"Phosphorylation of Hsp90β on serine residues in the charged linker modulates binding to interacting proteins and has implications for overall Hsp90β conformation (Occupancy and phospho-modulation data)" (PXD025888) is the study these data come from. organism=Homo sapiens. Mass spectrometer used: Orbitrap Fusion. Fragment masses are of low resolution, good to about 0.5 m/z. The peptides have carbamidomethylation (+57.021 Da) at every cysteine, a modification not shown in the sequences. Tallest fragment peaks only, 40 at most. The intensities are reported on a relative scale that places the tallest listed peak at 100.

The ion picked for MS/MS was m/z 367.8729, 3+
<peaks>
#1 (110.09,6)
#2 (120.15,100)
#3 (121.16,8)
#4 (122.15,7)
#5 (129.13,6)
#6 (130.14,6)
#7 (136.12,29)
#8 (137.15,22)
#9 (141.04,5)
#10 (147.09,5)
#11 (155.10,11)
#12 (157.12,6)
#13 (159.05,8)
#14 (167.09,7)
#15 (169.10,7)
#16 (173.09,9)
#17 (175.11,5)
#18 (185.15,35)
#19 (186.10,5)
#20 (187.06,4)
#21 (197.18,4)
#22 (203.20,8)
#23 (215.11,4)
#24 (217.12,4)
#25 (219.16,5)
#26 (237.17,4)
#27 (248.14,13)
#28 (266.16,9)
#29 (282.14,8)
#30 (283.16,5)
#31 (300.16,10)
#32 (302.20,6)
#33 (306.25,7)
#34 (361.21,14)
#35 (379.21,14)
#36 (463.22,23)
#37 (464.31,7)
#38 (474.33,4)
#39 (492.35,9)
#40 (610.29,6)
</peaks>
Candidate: K[+8.0142]EILFYDR[+10.0083]
Confidence: very strong
Also possible: none
Modified residues: a heavy SILAC label on K1 and a heavy SILAC label on R8
Theoretical neutral mass: 1100.5985 Da
Mass error: -1.5 ppm
Matched intensity: 62%
Bond coverage: 6 of 7
Species: Homo sapiens
Precursor neutral mass: 1100.597 Da
Order not fixed by the main ion series: K1-E2
Fragment annotation:
120.15 → Imm-F
136.12 → Imm-Y
167.09 → y1-H2O+
185.15 → y1+
248.14 → b2-H2O+
266.16 → b2+
282.14 → y2-H2O+
300.16 → y2+
361.21 → b3-H2O+
379.21 → b3+
463.22 → y3+
464.31 → y3+ iso1
492.35 → b4+
610.29 → y4+